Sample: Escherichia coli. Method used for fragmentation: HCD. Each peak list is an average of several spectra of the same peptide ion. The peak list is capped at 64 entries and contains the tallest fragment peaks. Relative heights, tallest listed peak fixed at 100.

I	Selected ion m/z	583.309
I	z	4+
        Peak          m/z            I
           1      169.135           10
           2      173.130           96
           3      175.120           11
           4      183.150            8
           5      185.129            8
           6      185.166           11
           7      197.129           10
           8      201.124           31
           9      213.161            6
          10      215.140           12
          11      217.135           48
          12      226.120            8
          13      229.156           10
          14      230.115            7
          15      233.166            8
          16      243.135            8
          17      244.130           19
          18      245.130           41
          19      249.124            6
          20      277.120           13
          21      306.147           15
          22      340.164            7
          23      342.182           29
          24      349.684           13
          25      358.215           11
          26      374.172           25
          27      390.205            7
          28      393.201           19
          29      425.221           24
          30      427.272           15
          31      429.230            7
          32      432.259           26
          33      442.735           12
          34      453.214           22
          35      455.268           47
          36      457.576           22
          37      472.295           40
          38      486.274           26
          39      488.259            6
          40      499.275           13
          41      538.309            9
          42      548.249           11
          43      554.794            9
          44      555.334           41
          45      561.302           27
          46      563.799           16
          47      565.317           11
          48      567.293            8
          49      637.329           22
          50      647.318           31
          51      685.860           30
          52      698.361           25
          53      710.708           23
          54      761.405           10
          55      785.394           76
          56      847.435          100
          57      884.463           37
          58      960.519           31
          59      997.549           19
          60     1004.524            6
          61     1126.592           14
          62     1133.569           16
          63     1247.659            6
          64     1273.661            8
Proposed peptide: SLVERFDIPFELVSHEGLSR
Posterior probability: 0.99
Formula: C105H164N28O32; Monoisotopic mass: 2329.2066 Da; Order taken from the database: S1-L2, V3-D7, G17-S19
Peak assignments: {"173.130": "a2", "175.120": "y1", "185.166": "internal LV-CO", "201.124": "b2", "213.161": "internal LV", "215.140": "internal EL-CO", "217.135": "internal PF-CO", "243.135": "internal EL", "245.130": "internal PF", "249.124": "internal FE-CO", "277.120": "internal FE", "349.684": "y6++", "358.215": "internal IPF", "374.172": "internal PFE", "390.205": "internal FEL", "393.201": "y7++", "425.221": "y11+++", "429.230": "internal ELVS", "432.259": "y4", "442.735": "y8++", "453.214": "internal VSHE", "457.576": "y12+++", "499.275": "y9++", "548.249": "internal ERFD", "554.794": "y10-H2O++", "561.302": "y5", "563.799": "y10++", "637.329": "y11++", "685.860": "y12++", "698.361": "y6", "710.708": "y18+++", "785.394": "y7", "847.435": "b7", "884.463": "y8", "960.519": "b8", "997.549": "y9", "1126.592": "y10", "1273.661": "y11"}